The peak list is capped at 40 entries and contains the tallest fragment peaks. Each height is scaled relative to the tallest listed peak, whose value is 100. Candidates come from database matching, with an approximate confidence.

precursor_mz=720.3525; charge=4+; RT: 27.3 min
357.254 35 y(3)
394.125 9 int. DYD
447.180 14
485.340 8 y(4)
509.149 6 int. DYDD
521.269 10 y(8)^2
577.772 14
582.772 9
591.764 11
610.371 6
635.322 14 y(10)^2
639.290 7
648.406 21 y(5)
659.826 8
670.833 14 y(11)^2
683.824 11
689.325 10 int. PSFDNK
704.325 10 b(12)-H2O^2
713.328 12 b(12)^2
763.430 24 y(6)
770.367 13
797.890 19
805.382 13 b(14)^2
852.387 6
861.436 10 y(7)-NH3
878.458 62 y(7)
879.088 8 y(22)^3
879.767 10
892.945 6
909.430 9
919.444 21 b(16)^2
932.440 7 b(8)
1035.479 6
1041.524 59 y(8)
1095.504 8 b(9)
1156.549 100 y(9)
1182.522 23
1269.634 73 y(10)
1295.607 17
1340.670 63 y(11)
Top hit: DKPSFDNKYGWSIALDYDDYKPLK 99%
Formula: C134H192N30O41; Calculated monoisotopic mass: 2877.3861 Da; Intensity explained: 76%; Backbone bonds with an ion: 13 of 23; Neutral mass: 2877.381 Da

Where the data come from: The origin of the sample is Arabidopsis thaliana. Sample conditions: material: rosette leaf, StrepTactin affinity eluate. The digesting enzyme was trypsin. MS used: Q Exactive.